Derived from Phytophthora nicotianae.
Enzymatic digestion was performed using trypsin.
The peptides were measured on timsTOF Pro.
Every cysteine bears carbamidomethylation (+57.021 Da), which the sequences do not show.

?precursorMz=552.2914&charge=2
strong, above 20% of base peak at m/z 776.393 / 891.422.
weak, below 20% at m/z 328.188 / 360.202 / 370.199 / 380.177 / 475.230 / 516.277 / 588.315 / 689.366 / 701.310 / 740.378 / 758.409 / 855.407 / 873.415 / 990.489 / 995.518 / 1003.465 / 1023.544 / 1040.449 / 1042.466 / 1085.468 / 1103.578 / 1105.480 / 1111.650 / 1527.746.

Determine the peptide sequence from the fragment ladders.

Precursor record: m/z 552.2914 | charge 2+ | neutral mass 1102.568 Da.

Take water plus a proton (19.018) as the start and read the y series from the C-terminus:
y 360.202: +341.184 = a gap (residues unknown)
y 475.230: +115.028 = D
y 588.315: +113.085 = L/I
y 689.366: +101.051 = T
y 776.393: +87.027 = S
y 891.422: +115.029 = D
y 990.489: +99.067 = V
Step from the last y ion to MH+: 113.09 = L/I

b ladder, read from the N-terminal end, beginning with a proton (1.007):
b 328.188: +327.181 = a gap (residues unknown)
b 516.277: +188.089 = a mass that would fit S + T

From these steps alone: LVDSTLD[gap 341.184]. L is written for L/I.

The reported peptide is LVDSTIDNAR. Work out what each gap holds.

NAR accounts for the 341.184 gap (calc. 341.181).
Whole peptide: calculated 1102.562 Da, measured 1102.568.

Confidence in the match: confident
Ion assignments: y_3+ at 360.202, y_4+ at 475.230, y_5+ at 588.315, y_6+ at 689.366, y_7+ at 776.393, y_8+ at 891.422, y_9+ at 990.489, b_3+ at 328.188, b_5+ at 516.277, y_8-H2O+ at 873.415, precursor+ at 1103.578